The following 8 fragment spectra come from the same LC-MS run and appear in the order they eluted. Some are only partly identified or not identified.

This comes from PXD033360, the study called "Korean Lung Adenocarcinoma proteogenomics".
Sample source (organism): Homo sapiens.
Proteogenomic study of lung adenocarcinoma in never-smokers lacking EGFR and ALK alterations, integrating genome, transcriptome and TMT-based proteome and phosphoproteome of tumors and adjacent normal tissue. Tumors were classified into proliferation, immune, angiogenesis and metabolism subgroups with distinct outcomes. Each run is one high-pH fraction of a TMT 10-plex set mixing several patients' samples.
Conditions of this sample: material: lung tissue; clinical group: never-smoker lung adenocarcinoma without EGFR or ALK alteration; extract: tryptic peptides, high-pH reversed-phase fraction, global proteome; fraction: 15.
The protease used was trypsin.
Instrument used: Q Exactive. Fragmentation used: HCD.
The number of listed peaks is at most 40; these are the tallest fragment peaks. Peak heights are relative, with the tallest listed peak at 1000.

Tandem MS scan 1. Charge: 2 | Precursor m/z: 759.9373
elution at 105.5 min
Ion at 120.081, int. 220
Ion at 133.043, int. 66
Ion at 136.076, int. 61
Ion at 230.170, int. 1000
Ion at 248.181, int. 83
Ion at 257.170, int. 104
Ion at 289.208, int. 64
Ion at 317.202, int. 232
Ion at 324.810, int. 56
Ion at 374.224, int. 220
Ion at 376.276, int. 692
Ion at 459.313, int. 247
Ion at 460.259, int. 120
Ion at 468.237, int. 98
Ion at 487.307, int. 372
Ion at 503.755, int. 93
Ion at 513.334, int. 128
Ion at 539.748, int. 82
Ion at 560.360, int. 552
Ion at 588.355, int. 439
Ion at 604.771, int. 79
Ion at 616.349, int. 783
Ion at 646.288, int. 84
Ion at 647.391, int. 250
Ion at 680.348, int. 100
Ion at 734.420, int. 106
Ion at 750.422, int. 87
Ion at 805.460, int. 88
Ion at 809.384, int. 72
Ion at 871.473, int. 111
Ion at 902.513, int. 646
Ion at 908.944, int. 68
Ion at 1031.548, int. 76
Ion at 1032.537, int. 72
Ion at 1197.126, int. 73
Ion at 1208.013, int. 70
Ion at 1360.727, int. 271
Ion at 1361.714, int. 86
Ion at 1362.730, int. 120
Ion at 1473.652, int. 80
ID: [+229.1629]-SGLEPASSPSK[+229.1629] with an M+1 precursor
How sure: 99%
Fragment annotation:
intact tag 230.17
b4 616.35
y1 376.28
y7 902.51
y3 560.36
a4 588.36
b3 487.31
y4 647.39
a3 459.31
b1 317.20
b2 374.22
b7 871.47
y5 734.42
y6 805.46
precursor-H2O 2+ 750.42
y8 1031.55
a1 289.21

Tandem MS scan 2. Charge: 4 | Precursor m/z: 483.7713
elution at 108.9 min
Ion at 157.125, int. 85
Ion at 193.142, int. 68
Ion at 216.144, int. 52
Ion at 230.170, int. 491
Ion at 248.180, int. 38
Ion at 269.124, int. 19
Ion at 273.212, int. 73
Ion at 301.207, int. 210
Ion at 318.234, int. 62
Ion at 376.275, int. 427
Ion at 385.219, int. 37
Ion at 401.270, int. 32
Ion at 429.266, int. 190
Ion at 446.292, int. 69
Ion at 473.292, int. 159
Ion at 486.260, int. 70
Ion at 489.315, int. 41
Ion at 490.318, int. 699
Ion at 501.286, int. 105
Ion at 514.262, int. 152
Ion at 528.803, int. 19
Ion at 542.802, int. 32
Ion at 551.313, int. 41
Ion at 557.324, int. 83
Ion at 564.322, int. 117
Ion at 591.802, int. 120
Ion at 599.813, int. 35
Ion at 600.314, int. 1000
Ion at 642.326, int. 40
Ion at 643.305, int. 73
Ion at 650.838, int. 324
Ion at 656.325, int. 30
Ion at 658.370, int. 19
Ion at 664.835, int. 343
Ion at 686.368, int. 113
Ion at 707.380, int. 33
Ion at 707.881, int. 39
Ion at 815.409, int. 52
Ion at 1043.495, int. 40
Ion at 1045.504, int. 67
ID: [+229.1629]-AQQEERLDEINK[+229.1629] with an M+1 precursor
How sure: 99%
Fragment annotation:
b8 2+ 600.31
y2 490.32
intact tag 230.17
y1 376.28
b9 2+ 664.84
b1 301.21
b2 429.27
y2-NH3 473.29
int. ERLD 514.26
b8-NH3 2+ 591.80
b4 686.37
b3 557.32
a1 273.21
b6 2+ 486.26
b5 815.41
int. RLD 385.22
b7 2+ 542.80
a2 401.27
b9-NH3 2+ 656.33
a4 658.37

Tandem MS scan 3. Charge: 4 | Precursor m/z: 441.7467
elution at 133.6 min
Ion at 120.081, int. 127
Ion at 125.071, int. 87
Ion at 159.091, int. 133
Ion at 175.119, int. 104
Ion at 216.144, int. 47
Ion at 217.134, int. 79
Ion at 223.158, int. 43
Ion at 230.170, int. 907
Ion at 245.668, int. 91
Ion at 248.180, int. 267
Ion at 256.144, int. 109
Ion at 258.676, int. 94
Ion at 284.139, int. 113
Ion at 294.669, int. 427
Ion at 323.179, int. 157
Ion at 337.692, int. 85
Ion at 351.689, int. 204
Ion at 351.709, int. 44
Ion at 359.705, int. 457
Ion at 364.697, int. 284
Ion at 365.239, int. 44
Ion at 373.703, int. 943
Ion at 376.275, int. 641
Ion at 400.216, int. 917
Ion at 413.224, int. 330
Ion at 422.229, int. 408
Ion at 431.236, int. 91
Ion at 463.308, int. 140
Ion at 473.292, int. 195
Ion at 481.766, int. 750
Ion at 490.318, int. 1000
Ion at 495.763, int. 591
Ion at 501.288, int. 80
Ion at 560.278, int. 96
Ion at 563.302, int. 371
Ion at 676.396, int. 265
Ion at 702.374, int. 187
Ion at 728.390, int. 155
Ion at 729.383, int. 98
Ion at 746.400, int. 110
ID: [+229.1629]-RSDGTPFPWNK[+229.1629] with an M+1 precursor
How sure: 99%
Fragment annotation:
y2 490.32
b5 2+ 373.70
intact tag 230.17
y1 376.28
b7 2+ 495.76
b3 2+ 294.67
b6 2+ 422.23
b6-H2O 2+ 413.22
b5-H2O 2+ 364.70
y3 676.40
y2-NH3 473.29
b4 2+ 323.18
b5-H2O 728.39
imm(W) 159.09
imm(F) 120.08
int. PW 284.14
b5 746.40
int. PW-CO 256.14

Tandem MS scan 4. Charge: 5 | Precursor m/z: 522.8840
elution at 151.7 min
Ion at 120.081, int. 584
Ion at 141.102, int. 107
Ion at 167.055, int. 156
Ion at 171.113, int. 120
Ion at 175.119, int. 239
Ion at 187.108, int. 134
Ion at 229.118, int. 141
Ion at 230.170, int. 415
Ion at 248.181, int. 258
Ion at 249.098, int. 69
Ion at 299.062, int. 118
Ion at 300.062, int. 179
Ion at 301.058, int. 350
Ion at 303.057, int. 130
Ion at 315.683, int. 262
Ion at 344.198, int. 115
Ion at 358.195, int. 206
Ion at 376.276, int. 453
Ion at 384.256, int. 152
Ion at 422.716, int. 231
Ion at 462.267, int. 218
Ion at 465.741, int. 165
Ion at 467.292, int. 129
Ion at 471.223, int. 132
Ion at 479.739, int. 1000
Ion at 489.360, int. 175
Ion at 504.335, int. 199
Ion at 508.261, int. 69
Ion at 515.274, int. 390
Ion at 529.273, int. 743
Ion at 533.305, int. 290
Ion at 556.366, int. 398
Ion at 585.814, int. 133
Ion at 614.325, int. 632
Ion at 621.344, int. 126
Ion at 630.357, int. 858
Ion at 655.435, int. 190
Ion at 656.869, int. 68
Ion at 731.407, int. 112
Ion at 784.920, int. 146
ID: [+229.1629]-HM[+15.9949]QHENVIGLLDVFTPASSLR with an M+1 precursor
How sure: 40%
Lower-ranked matches: something else, probability 60%
Fragment annotation:
y6 630.36
a3 614.33
imm(F) 120.08
intact tag 230.17
y5 533.31
y6 2+ 315.68
y1 175.12
y4 462.27
y7 731.41

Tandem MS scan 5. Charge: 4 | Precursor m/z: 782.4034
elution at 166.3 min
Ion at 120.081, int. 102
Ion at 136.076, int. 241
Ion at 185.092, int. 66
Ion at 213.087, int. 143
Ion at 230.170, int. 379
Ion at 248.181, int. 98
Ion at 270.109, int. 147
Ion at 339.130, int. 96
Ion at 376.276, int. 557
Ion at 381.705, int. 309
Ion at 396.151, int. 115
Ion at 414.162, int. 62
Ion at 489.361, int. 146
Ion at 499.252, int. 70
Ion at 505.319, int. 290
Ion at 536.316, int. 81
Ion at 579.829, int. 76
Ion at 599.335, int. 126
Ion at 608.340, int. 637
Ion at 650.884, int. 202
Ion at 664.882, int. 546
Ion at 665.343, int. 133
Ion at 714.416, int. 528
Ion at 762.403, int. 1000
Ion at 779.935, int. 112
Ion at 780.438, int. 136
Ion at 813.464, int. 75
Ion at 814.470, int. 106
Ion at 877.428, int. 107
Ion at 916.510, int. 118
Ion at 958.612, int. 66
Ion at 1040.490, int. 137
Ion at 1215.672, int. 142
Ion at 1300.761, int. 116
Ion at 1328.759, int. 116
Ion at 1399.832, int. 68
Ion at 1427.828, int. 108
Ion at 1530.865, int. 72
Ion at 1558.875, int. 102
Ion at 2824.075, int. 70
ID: [+229.1629]-RVLEC[+57.0215]LASGIVMPDGSGIYDPC[+57.0215]EK[+229.1629] with an M+2 precursor
How sure: 99%
Fragment annotation:
y4 762.40
b9 2+ 608.34
y1 376.28
b10 2+ 664.88
b11 2+ 714.42
intact tag 230.17
y4 2+ 381.71
y2 505.32
imm(Y) 136.08
int. PDG 270.11
int. PD 213.09
b9 1215.67
y6 1040.49
b12 2+ isotope 780.44
y3 665.34
b9-H2O 2+ 599.34
b10 1328.76
a10 1300.76
b12 2+ 779.94
b11 1427.83
y5 877.43
b12 1558.88
b7 2+ 536.32
b8 2+ 579.83
a12 1530.87
a11 1399.83
int. PD-CO 185.09
int. PDGSG 414.16

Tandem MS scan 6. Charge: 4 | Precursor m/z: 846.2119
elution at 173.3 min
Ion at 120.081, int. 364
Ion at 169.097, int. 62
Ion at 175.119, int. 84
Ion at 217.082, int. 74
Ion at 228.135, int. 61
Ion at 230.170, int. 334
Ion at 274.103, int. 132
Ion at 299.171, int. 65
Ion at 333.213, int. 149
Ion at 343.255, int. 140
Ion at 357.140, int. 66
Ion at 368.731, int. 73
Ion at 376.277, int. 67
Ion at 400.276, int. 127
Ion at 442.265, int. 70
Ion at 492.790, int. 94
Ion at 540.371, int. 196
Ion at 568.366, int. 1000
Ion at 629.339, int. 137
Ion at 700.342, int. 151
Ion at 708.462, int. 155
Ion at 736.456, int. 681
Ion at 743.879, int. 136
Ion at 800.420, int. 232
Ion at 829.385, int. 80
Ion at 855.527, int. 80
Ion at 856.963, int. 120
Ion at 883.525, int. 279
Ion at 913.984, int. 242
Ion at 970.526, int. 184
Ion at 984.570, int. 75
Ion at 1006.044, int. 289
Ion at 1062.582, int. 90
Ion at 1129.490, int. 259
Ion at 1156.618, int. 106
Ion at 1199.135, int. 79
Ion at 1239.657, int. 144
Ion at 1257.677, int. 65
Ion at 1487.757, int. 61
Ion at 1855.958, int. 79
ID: [+229.1629]-IGPAPAFTGDTIALNIIK[+229.1629]GNEEGYFGTR with an M+1 precursor
How sure: 99%
Fragment annotation:
b4 568.37
b6 736.46
imm(F) 120.08
intact tag 230.17
y16 2+ 1006.04
b7 883.53
y10 1129.49
y14 2+ 913.98
y12 2+ 800.42
a4 540.37
y15 2+ 970.53
a6 708.46
y6 700.34
b11-H2O 1239.66
b1 343.26
y11 2+ 743.88
int. TGD 274.10
b2 400.28
y13 2+ 856.96
b10 1156.62
y17 2+ 1062.58
y1 175.12
a7 855.53
y7 829.39
y20 2+ 1199.14
b8 984.57
int. DT 217.08
int. ALN 299.17
b11 1257.68
int. PA 169.10
int. LN 228.14

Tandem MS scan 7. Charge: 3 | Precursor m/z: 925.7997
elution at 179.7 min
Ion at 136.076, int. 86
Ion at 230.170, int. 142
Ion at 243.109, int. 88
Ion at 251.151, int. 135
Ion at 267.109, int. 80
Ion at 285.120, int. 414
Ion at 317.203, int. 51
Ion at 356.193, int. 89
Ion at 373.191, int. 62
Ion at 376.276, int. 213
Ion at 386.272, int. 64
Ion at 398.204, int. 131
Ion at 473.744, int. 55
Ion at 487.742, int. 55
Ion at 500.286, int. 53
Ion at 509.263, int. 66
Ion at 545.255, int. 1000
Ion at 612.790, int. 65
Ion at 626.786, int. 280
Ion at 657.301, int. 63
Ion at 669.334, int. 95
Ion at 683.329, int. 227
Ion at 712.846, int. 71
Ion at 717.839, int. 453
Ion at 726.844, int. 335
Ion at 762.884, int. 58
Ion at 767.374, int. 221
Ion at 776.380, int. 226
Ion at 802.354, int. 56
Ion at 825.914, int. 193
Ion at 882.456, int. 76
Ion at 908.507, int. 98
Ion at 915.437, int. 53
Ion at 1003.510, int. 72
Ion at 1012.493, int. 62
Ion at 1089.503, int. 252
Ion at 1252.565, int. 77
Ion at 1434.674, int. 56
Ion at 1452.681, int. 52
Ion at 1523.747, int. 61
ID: [+229.1629]-RMPC[+57.0215]AEDYLSVVLNQLC[+57.0215]VLHE
How sure: 99%
Fragment annotation:
b7 2+ 545.26
b10-H2O 2+ 717.84
y2 285.12
b10 2+ 726.84
b8 2+ 626.79
b7 1089.50
b9 2+ 683.33
b11 2+ 776.38
b11-H2O 2+ 767.37
b12 2+ 825.91
intact tag 230.17
int. LH 251.15
y3 398.20
int. LNQ 356.19
int. NQ 243.11
imm(Y) 136.08
y2-H2O 267.11
b8 1252.57
b13 2+ 882.46
b15 2+ 1003.51
b1 386.27
y5 657.30
int. LC[+57.0215]V 373.19
y8 1012.49
b10-H2O 1434.67
b6 2+ 487.74
b2-NH3 500.29
b10 1452.68

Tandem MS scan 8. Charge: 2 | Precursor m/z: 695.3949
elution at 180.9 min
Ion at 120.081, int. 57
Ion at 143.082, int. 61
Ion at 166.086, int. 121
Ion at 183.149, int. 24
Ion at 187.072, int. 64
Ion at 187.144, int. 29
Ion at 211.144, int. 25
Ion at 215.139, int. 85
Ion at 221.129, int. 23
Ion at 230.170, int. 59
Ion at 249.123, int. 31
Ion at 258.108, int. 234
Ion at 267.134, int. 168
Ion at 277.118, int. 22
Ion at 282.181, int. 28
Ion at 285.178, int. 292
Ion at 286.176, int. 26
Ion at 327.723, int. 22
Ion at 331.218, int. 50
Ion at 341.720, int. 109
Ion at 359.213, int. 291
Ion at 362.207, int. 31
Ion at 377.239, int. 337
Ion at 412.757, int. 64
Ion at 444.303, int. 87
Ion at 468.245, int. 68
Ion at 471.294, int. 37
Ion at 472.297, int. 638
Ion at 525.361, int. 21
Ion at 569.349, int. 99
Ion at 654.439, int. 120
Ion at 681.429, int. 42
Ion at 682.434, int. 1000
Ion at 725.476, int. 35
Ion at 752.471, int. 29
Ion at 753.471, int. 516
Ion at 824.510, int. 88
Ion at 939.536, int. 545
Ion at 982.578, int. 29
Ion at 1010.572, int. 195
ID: [+229.1629]-ELPLAADALTF
How sure: 99%
Fragment annotation:
b4 682.43
b2 472.30
b7 939.54
b5 753.47
b1 359.21
int. AAD 258.11
b8 1010.57
y2 267.13
y1 166.09
a4 654.44
b3 569.35
b6 824.51
a2 444.30
int. LT 215.14
int. PLAAD 468.25
int. AD 187.07
int. AA 143.08
intact tag 230.17
imm(F) 120.08
a1 331.22
a5 725.48
y2-H2O 249.12
y3-H2O 362.21
a8 982.58
int. LT-CO 187.14
int. PLA 282.18
int. ALT 286.18
int. LP 211.14
int. LP-CO 183.15